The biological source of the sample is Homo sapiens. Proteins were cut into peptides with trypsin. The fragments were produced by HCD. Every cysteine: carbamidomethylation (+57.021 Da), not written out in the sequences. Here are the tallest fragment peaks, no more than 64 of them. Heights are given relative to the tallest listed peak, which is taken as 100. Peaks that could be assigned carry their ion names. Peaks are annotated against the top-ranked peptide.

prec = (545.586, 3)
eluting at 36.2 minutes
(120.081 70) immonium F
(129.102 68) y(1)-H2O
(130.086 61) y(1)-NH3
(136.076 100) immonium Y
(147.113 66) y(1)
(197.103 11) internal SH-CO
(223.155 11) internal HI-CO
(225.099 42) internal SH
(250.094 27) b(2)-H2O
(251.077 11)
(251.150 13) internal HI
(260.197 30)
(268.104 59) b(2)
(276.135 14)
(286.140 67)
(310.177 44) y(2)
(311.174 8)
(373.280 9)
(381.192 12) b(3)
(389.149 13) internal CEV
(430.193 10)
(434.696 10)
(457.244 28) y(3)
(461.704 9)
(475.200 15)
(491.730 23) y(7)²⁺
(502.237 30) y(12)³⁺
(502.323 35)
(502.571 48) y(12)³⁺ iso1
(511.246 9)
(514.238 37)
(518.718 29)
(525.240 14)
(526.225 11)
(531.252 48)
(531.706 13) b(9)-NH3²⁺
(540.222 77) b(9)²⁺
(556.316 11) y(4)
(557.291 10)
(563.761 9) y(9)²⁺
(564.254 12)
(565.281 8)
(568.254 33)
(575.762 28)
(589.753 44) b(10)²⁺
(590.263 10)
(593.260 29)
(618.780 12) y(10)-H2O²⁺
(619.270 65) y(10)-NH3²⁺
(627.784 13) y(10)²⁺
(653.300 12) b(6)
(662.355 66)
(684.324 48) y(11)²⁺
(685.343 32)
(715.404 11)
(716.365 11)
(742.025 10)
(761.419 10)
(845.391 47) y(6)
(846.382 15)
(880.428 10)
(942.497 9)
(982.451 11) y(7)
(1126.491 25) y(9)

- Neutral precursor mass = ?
  Using (m/z − 1.00728) × 3, the mass is 1633.736 Da.

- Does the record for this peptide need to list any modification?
  Yes. Reportable: carbamylation on the N-terminus.

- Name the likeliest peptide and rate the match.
  [+43.0058]-SHIQGSHCEVFYK
Probability: 99%